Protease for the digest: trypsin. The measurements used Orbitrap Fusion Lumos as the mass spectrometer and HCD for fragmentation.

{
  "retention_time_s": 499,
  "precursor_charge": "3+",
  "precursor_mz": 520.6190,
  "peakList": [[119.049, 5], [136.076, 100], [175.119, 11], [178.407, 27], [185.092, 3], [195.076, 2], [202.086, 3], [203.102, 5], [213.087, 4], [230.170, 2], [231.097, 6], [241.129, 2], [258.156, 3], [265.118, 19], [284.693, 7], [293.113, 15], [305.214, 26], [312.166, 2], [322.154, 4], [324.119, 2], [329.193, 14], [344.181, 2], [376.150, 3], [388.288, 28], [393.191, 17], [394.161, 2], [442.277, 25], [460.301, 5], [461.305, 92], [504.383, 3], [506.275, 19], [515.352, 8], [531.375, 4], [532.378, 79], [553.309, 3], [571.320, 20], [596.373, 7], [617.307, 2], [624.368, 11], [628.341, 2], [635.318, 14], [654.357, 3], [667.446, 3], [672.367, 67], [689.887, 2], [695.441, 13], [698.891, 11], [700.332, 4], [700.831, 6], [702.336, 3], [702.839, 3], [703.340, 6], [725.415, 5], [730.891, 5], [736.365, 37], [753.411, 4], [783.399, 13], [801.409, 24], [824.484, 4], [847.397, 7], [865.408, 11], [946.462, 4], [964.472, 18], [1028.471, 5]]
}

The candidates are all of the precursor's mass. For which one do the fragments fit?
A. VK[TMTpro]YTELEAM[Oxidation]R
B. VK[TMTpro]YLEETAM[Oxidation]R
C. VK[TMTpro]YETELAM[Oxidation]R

Candidate C. b and y ions matched to peaks: 9 for A, 8 for B and 12 for C.

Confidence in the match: near certain, 99%
Peak identities:
y1	175.12
y2	322.15
y3	393.19
y4	506.28
y5	635.32
y6	736.37
y7	865.41
y8	1028.47
y9(2+)	730.89
b2	532.38
b3	695.44
b4	824.48
y2-CH4SO	258.16
y3-CH4SO	329.19
y4-CH4SO	442.28
y5-CH4SO	571.32
y5-H2O	617.31
y6-CH4SO	672.37
y7-CH4SO	801.41
y7-H2O	847.40
y8-CH4SO	964.47
y9-CH4SO(2+)	698.89
b2-NH3	515.35
a2	504.38
a3	667.45
internal TEL	344.18
internal YET-H2O	376.15
internal YET	394.16
internal K[TMTpro]YE	725.42
imm Y	136.08
intact tag	305.21